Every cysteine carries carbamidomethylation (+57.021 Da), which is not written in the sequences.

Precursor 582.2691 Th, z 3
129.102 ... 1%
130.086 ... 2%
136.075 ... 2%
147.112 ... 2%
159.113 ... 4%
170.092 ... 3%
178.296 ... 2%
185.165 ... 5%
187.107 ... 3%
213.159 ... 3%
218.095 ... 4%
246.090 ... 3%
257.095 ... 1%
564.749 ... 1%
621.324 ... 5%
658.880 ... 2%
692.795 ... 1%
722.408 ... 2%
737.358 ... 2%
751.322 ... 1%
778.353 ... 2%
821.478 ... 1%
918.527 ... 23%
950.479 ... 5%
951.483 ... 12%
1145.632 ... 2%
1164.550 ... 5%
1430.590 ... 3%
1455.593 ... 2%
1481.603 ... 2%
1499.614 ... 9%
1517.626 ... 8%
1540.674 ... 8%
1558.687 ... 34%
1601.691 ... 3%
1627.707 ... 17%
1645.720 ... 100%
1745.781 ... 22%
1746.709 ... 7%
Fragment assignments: no ion series assigned
Assignment: unknown

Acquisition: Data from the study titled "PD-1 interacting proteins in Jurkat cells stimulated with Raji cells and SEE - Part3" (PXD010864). Organism of origin: Homo sapiens. Sample conditions: strain: Jurkat T cells with Raji B cells; material: cell lysate; extract: Strep-Tactin affinity purification of PD-1 complexes. Cleaved with trypsin. Instrument used: Orbitrap Fusion Lumos. Where isotope peaks gave a fragment's charge, it was converted to its singly charged m/z.